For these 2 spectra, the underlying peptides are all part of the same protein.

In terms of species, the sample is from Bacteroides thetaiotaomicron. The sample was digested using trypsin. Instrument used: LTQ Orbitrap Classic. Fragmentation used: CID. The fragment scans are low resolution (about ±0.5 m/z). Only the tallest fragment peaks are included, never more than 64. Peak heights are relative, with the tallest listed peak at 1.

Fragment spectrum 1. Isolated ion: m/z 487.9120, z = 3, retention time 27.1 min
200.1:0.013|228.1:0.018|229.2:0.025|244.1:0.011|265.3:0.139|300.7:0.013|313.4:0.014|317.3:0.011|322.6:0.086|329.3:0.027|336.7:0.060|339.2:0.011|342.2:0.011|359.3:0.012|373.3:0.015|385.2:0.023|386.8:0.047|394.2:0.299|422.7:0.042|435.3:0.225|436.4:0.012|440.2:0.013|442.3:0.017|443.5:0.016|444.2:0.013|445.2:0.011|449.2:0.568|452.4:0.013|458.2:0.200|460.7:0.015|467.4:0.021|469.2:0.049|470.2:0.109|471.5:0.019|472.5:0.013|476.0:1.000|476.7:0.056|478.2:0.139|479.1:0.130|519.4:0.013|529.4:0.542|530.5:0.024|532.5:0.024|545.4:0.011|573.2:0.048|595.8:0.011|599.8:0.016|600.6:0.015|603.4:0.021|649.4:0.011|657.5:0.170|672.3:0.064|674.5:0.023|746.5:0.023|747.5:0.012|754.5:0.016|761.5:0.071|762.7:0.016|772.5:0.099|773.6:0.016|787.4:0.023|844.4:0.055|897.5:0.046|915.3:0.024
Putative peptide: EAKDM[Oxidation]VDGAPSVVK (firm)
Annotation:
200.1:0.013 <?>|228.1:0.018 <?>|229.2:0.025 <y2-17>|244.1:0.011 <?>|265.3:0.139 <y5(2+)>|300.7:0.013 <?>|313.4:0.014 <?>|317.3:0.011 <?>|322.6:0.086 <?>|329.3:0.027 <?>|336.7:0.060 <?>|339.2:0.011 <?>|342.2:0.011 <?>|359.3:0.012 <?>|373.3:0.015 <?>|385.2:0.023 <?>|386.8:0.047 <y8(2+)>|394.2:0.299 <b7-18(2+)>|422.7:0.042 <b8-18(2+)>|435.3:0.225 <?>|436.4:0.012 <?>|440.2:0.013 <?>|442.3:0.017 <?>|443.5:0.016 <?>|444.2:0.013 <?>|445.2:0.011 <?>|449.2:0.568 <?>|452.4:0.013 <?>|458.2:0.200 <b9-18(2+)>|460.7:0.015 <?>|467.4:0.021 <b9(2+)>|469.2:0.049 <?>|470.2:0.109 <?>|471.5:0.019 <?>|472.5:0.013 <?>|476.0:1.000 <?>|476.7:0.056 <?>|478.2:0.139 <?>|479.1:0.130 <?>|519.4:0.013 <?>|529.4:0.542 <y5>|530.5:0.024 <y5+i>|532.5:0.024 <?>|545.4:0.011 <?>|573.2:0.048 <?>|595.8:0.011 <?>|599.8:0.016 <?>|600.6:0.015 <?>|603.4:0.021 <?>|649.4:0.011 <?>|657.5:0.170 <y7>|672.3:0.064 <b6-18>|674.5:0.023 <?>|746.5:0.023 <?>|747.5:0.012 <?>|754.5:0.016 <?>|761.5:0.071 <?>|762.7:0.016 <?>|772.5:0.099 <y8>|773.6:0.016 <y8+i>|787.4:0.023 <b7-18>|844.4:0.055 <b8-18>|897.5:0.046 <?>|915.3:0.024 <?>

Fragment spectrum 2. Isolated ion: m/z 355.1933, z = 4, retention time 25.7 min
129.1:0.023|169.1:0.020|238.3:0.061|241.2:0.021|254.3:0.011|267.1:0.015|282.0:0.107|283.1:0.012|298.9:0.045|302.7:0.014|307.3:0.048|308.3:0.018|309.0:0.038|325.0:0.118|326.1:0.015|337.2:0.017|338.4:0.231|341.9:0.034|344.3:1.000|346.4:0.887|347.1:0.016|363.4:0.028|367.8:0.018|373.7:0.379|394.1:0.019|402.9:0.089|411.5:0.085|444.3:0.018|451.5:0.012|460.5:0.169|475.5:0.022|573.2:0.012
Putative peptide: EGLAKDEAESLKK (firm)
Annotation:
129.1:0.023 <y1-18>|169.1:0.020 <b2-18>|238.3:0.061 <y4(2+)>|241.2:0.021 <?>|254.3:0.011 <?>|267.1:0.015 <?>|282.0:0.107 <b3-18>|283.1:0.012 <?>|298.9:0.045 <b6-18(2+)>|302.7:0.014 <?>|307.3:0.048 <y8(3+)>|308.3:0.018 <?>|309.0:0.038 <?>|325.0:0.118 <?>|326.1:0.015 <?>|337.2:0.017 <?>|338.4:0.231 <y6(2+)>|341.9:0.034 <?>|344.3:1.000 <?>|346.4:0.887 <?>|347.1:0.016 <?>|363.4:0.028 <b7-18(2+)>|367.8:0.018 <?>|373.7:0.379 <y10(3+)>|394.1:0.019 <?>|402.9:0.089 <y7(2+)>|411.5:0.085 <y11(3+)>|444.3:0.018 <?>|451.5:0.012 <?>|460.5:0.169 <y8(2+)>|475.5:0.022 <y4>|573.2:0.012 <?>

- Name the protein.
  Large ribosomal subunit protein bL12 (rplL, Q8A468).

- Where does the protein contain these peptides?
  EAKDMVDGAPSVVK (86-99), EGLAKDEAESLKK (100-112).

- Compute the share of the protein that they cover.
  In residues: 27 of 124, or 22%.